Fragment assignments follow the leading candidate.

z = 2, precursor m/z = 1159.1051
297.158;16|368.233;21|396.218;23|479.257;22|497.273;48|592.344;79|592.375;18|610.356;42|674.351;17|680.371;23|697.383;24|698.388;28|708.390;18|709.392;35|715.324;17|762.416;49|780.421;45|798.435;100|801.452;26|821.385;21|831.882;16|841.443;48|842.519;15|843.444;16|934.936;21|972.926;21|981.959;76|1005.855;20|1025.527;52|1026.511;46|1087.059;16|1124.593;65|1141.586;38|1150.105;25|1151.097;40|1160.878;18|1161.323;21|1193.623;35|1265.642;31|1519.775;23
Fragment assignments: y8 841.443 | y10 +PS 1025.527 | y12 +PA 1193.623 | y16 1519.775 | b3 +APQ 297.158 | b4 +V 396.218 | b5 +T 497.273 | b6 +L 610.356 | b7 +S 697.383 | b8 +T 798.435 | b12 1124.593 | b5-H2O 479.257 | b6-H2O 592.344 | b7-NH3 680.371 | b8-H2O 780.421 | parent-H2O++ 1150.105
Top candidate: APQVTLSTPSAAPAPSPAPAQETK
Probability correct: 90%
Runners-up: -
Mods: none | Error: -0.2 ppm | Intensity explained: 51% | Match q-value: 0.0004 | Species: Acetivibrio thermocellus | Observed mass: 2316.196 Da | Cleavage: one end was not made by the enzyme | Stretches of unproven order: A1-Q3, P9-A12, P13-A14, P15-S16, P17-K24

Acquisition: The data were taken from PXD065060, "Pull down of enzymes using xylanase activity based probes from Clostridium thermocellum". Taxon: Acetivibrio thermocellus DSM 2360. The sample: strain: DSM 2360; material: secretome; medium: MTC medium with cellobiose. Enzyme used for proteolysis: trypsin. What were the spectra measured on? timsTOF HT.